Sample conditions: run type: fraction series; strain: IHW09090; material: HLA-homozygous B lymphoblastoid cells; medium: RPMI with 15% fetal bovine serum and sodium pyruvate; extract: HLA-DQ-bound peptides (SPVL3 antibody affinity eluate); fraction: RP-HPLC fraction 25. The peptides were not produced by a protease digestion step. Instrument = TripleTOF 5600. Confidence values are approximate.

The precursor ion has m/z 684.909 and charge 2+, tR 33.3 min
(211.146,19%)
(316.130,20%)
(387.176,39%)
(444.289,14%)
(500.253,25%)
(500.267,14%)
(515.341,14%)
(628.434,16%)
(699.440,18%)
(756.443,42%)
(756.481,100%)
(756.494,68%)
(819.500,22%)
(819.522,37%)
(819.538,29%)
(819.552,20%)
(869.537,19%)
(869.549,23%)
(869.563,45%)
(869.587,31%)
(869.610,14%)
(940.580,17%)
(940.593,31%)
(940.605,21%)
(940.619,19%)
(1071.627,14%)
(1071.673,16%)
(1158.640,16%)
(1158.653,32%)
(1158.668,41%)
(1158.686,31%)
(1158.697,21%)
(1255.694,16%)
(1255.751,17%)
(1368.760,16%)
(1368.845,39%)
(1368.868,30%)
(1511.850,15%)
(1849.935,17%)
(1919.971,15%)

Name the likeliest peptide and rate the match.
IPSMAIGAIAGRIV
P(correct): 0.99

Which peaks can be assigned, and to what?
211.146  b2
316.130  int. PSM
387.176  int. PSMA
444.289  y4
500.253  b5
515.341  y5
628.434  y6
699.440  y7
756.481  y8
869.563  y9
940.593  y10
1071.627  y11
1158.668  y12
1255.694  y13

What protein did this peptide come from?
H(+)/Cl(-) exchange transporter 3 (CLCN3, P51790), residues 528 to 541.

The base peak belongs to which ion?
At m/z 756.481 the ion is y8, which denotes the last 8 residues (GAIAGRIV), charge 1+.

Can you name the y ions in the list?
y4, y5, y6, y7, y8, y9, y10, y11, y12 and y13.

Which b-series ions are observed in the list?
b2 and b5.